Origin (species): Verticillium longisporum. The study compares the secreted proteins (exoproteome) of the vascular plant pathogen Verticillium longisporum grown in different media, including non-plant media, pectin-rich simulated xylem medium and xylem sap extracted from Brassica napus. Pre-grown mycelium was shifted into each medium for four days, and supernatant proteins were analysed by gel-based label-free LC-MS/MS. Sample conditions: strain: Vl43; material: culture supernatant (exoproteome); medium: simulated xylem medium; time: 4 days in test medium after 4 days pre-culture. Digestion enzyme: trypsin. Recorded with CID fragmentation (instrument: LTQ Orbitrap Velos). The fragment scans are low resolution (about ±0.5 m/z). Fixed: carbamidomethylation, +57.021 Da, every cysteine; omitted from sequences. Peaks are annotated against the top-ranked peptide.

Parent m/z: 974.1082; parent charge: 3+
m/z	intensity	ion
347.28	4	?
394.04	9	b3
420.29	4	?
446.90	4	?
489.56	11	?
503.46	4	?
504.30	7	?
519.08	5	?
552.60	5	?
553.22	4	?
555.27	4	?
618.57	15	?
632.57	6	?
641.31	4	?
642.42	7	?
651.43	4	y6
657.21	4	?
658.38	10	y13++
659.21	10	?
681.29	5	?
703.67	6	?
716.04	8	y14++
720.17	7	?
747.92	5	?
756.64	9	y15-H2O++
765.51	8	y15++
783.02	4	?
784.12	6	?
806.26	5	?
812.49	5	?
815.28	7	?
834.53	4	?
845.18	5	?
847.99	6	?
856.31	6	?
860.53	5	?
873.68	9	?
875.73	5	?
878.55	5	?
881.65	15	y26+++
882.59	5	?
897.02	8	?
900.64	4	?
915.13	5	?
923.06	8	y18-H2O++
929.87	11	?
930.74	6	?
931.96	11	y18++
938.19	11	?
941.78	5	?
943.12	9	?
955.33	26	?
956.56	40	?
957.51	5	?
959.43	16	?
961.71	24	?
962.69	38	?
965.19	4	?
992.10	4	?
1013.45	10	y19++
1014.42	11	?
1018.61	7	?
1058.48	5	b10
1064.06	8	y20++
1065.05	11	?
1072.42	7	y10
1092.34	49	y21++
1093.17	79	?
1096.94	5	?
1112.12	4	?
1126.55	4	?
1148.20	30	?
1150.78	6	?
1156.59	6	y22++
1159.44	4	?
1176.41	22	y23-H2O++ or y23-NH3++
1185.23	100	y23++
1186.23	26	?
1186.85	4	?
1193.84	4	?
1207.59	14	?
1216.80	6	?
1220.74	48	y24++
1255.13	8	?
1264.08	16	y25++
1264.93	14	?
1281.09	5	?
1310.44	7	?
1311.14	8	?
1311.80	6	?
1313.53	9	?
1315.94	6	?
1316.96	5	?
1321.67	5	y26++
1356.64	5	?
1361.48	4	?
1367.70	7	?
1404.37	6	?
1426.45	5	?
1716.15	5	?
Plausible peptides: {"YDDSAGQGTYAYVVDSGVQVGHSQFGGR": "99%"}
Calculated monoisotopic mass: 2919.3060 Da | Precursor error: -1.1 ppm | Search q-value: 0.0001 | Order not shown by the fragments: Y1-D2, A11-V13, S16-V18, Q19-H22, S23-R28